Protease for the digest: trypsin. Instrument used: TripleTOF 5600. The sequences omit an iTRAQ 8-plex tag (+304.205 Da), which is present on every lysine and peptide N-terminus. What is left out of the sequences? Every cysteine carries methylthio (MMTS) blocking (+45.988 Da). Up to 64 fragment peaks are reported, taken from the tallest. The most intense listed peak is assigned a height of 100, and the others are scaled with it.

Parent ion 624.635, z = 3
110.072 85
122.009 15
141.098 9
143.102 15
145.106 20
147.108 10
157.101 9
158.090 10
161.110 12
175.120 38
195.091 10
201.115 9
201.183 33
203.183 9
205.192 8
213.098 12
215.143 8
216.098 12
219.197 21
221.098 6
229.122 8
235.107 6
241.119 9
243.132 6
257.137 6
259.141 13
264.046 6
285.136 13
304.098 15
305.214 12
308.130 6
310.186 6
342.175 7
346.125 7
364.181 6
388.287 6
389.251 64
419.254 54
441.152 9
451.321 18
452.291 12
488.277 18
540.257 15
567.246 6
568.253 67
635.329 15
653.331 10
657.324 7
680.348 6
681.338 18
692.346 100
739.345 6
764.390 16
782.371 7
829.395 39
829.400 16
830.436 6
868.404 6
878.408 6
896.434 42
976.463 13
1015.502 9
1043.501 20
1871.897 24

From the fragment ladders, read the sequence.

A precursor at m/z 624.635 with charge 3+ means a neutral mass of 1870.883 Da.

Take water plus a proton (19.018) as the start and read the y series from the C-terminus:
y1 175.120: +156.102 = R
y3 389.251: +214.131 = a mass that would fit L/I + T
y5 635.329: +246.078 = a mass that would fit D + M
y6 692.346: +57.017 = G
y7 829.400: +137.054 = H
y8 976.463: +147.063 = F
Step from the last y ion to MH+: 895.43 = a gap (residues unknown)

Reading the b ions from the N-terminus, with a proton (1.007) as the start:
b1 419.254: +418.247 = N with the terminal +304.21
b2 568.253: +148.999 = C(+45.99)
b3 681.338: +113.085 = L/I
b4 782.371: +101.033 = T
b6 1043.501: +261.130 = a mass that would fit F + N

Across the two ladders, b 782.371 to the complement of y 976.463: 114.06 = N

Putting the steps together: NCLTNFHG(246.078 Da)(214.131 Da)R. This is not a full sequence. Each L may be isoleucine.

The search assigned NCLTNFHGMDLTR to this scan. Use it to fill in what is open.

MD accounts for the 246.078 gap (calc. 246.067).
LT accounts for the 214.131 gap (calc. 214.132).
Its calculated mass is 1870.879 Da, and the precursor gives 1870.883.

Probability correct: 99%
Peaks accounted for: 175.120 is y1 +R, 389.251 is y3 +LT, 635.329 is y5 +MD, 692.346 is y6 +G, 829.400 is y7 +H, 976.463 is y8 +F, 419.254 is b1 +N, 568.253 is b2 +C, 681.338 is b3 +L, 782.371 is b4 +T, 896.434 is b5 +N, 1043.501 is b6 +F, 158.090 is y1-NH3, 259.141 is y2-NH3, 878.408 is b5-H2O, 540.257 is a2, 653.331 is a3, 1015.502 is a6, 1871.897 is precursor, 216.098 is internal-TN, 285.136 is internal-FH, 304.098 is internal-GMD, 110.072 is H immonium, 305.214 is cleaved tag